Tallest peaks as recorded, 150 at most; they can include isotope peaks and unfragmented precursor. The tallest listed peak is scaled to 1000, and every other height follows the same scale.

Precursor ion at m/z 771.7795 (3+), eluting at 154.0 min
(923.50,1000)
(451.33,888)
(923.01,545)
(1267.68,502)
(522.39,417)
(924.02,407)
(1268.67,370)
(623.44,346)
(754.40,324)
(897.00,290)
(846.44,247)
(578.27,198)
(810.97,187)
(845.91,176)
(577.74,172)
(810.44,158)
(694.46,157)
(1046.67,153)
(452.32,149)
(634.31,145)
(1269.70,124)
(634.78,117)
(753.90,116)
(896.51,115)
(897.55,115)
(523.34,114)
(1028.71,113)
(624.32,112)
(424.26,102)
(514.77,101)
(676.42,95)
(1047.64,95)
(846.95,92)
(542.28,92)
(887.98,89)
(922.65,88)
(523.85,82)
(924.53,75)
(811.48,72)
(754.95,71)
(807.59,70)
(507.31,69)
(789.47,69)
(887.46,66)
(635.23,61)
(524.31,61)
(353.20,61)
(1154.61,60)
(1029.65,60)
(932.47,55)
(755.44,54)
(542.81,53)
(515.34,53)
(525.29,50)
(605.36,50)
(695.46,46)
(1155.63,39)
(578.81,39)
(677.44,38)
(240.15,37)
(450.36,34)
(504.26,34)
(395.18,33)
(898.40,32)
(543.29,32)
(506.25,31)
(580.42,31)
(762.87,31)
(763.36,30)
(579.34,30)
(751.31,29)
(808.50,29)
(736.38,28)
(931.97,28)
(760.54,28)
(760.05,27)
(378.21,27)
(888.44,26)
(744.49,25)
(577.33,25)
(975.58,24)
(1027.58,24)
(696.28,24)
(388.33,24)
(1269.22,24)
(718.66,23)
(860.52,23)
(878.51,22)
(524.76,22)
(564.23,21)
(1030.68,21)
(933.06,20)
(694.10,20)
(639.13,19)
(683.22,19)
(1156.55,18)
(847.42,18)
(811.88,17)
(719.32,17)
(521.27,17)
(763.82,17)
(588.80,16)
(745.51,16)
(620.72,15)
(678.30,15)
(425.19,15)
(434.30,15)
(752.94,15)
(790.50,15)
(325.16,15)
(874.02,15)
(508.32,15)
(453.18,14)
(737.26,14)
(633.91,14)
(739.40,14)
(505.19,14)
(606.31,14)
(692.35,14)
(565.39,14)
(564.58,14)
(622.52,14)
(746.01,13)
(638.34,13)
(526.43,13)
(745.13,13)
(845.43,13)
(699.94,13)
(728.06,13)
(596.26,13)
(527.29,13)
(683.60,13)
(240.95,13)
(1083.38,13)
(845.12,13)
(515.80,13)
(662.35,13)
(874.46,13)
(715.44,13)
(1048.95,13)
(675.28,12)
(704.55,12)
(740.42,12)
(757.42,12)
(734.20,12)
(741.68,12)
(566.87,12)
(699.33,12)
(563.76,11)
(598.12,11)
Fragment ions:
  424.26 a1
  451.33 y1
  522.39 y2
  523.34 y2 M+1
  523.85 y8++
  542.28 b6++
  580.42 y9++
  605.36 y3-H2O
  606.31 y3-H2O M+1
  623.44 y3
  624.32 y3 M+1
  634.31 b8++
  676.42 y4-H2O
  694.46 y4
  695.46 y4 M+1
  754.40 b11++
  807.59 y5
  808.50 y5 M+1
  810.44 b12++
  846.44 b13++
  878.51 y6
  887.98 b14-H2O++ or b14-NH3++
  896.51 b14++
  922.65 y15-H2O++
  1046.67 y8
  1047.64 y8 M+1
  1154.61 b7
  1155.63 b7 M+1
  1267.68 b8
  1268.67 b8 M+1
Peptide candidates:
1) [TMTpro]-M[Oxidation]LWFQGAIPAAIATAK[TMTpro] (99%)
Theoretical neutral mass: 2312.3212 Da; Precursor error: -2.0 ppm; Matched intensity: 44%; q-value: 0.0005; Protein: UBX domain-containing protein 4 (UBXN4, Q92575); Measured neutral mass: 2312.317 Da

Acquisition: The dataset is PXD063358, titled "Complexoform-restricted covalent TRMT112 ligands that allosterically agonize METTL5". The origin of the sample is Homo sapiens. Sample conditions: strain: Ramos; material: cells; extract: streptavidin enrichment of probe-labelled proteins (protein-directed ABPP); method: TMT multiplex, MS3, Orbitrap; multiplexed conditions: DMSO or competitors FWG-1A, FWG-1B, FWG-2A, FWG-2B (50 µM, 3 h) followed by alkyne probes FWG-3A, FWG-3B, FWG-4A, FWG-4B (10 µM, 1 h); fraction: 03. Cleaved with trypsin. Dissociation method: CID. Fragments were measured at unit resolution, so match them within 0.5 m/z.